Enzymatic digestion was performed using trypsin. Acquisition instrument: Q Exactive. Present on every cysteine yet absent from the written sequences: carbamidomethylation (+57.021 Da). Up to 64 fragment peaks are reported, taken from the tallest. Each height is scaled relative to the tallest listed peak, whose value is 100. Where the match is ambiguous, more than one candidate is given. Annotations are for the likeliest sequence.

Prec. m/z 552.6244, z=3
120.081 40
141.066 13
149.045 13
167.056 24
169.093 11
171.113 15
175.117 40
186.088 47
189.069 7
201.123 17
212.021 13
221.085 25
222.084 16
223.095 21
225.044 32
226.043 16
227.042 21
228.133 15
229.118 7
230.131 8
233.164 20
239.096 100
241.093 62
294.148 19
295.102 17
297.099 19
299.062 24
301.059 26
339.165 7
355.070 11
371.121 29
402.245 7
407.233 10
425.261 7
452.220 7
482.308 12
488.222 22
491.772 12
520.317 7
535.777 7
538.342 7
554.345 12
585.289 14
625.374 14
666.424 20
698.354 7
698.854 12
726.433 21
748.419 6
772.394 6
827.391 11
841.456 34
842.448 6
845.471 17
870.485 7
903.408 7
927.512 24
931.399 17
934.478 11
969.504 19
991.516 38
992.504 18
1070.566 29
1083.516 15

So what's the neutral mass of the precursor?
The calculation (m/z − 1.00728) × 3 returns 1654.851 Da.

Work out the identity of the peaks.
y1 at 175.117, y3 at 425.261, y4 at 538.342, y5 at 625.374, y6 at 726.433, y7 at 841.456, y8 at 969.504, y9 at 1070.566, y9²⁺ at 535.777, b2 at 186.088, b4-NH3 at 339.165

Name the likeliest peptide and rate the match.
- ANIGMVTQDTSLLHR [0.99]
Probable co-eluting peptide: IGGEDLLIM[Oxidation]K (2+, m/z 552.80): b2 at 171.113, b3 at 228.133, y2 at 294.148, y3 at 407.233, y4 at 520.317, b6 at 585.289, y6 at 748.419